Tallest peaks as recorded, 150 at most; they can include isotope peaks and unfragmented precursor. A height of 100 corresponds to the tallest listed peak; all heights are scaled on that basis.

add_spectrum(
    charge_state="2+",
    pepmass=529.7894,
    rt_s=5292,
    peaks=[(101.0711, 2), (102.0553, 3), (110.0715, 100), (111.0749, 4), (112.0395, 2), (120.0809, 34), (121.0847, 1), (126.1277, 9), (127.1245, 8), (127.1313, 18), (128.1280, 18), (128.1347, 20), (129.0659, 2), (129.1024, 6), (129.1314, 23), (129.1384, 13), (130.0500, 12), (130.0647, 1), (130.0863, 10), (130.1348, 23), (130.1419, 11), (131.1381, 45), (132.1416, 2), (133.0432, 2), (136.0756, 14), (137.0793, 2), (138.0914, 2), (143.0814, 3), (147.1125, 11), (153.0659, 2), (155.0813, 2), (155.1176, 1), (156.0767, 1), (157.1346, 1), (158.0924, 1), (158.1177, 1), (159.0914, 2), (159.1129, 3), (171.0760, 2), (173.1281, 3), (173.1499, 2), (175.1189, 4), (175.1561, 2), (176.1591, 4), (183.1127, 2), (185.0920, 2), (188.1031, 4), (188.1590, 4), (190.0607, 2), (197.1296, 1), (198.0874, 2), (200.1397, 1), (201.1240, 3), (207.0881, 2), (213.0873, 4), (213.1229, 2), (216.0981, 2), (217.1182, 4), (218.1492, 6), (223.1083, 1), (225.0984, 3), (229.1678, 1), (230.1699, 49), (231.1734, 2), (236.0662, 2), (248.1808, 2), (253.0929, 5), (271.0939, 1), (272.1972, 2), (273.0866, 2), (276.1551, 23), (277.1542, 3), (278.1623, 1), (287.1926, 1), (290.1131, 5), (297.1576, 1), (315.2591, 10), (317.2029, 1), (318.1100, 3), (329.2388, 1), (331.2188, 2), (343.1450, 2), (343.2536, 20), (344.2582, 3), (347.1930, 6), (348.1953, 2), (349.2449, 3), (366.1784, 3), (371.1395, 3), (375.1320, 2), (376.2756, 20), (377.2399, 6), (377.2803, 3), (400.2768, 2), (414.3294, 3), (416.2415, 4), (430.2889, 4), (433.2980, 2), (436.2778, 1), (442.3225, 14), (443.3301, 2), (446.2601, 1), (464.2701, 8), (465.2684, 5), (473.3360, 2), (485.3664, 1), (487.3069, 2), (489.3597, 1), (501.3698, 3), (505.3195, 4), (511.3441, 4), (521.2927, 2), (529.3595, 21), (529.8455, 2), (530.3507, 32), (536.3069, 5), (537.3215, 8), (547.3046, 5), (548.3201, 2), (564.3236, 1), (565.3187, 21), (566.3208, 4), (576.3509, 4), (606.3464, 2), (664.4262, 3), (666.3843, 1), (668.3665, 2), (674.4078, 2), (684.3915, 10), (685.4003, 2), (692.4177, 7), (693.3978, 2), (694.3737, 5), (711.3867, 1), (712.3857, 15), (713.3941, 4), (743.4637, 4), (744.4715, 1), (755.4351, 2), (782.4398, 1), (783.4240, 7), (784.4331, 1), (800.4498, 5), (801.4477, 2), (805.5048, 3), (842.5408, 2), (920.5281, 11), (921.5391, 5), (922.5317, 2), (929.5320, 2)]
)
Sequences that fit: {"(+229.16)-FSTFAGSI": "very likely, 95%"}
Calculated mass: 1057.5647 Da
Precursor mass error: -0.4 ppm
Matched intensity: 44%
Bonds covered: 5 of 7
From protein: Neurofilament medium chain (NEFM, A0A8C0T9J8)
Location: 635-642
Neutral mass: 1057.564 Da
Termini: one end was not made by the enzyme
Peak identities:
imm. F: 120.0809
imm. F iso1: 121.0847
tag reporter: 126.1277
tag reporter: 127.1245
tag reporter: 127.1313
tag reporter: 128.1280
tag reporter: 128.1347
tag reporter: 129.1314
tag reporter: 129.1384
tag reporter: 130.1348
tag reporter: 130.1419
tag reporter: 131.1381
tag reporter iso1: 132.1416
AGS-H2O internal: 198.0874
y2-H2O+: 201.1240
AGS internal: 216.0981
whole tag: 230.1699
whole tag iso1: 231.1734
y3+: 276.1551
y4+: 347.1930
y4+ iso1: 348.1953
a1+: 349.2449
b1+: 377.2399
a2+: 436.2778
b2-H2O+: 446.2601
b2+: 464.2701
a3+: 537.3215
b3-H2O+: 547.3046
b3+: 565.3187
b3+ iso1: 566.3208
a4+: 684.3915
a4+ iso1: 685.4003
b4-H2O+: 694.3737
b4+: 712.3857
b4+ iso1: 713.3941
b5+: 783.4240
b5+ iso1: 784.4331

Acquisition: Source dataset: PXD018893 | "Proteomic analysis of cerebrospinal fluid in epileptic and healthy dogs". The sample is from Canis lupus familiaris. Cerebrospinal fluid proteomes of healthy dogs, dogs with idiopathic epilepsy with or without antiepileptic medication, and dogs with seizures due to structural brain abnormalities were compared. Individual samples were TMT-labelled and multiplexed with a pooled internal standard. Sample details: material: cerebrospinal fluid. The proteins underwent trypsin digestion. Note that the instrument was Q Exactive Plus.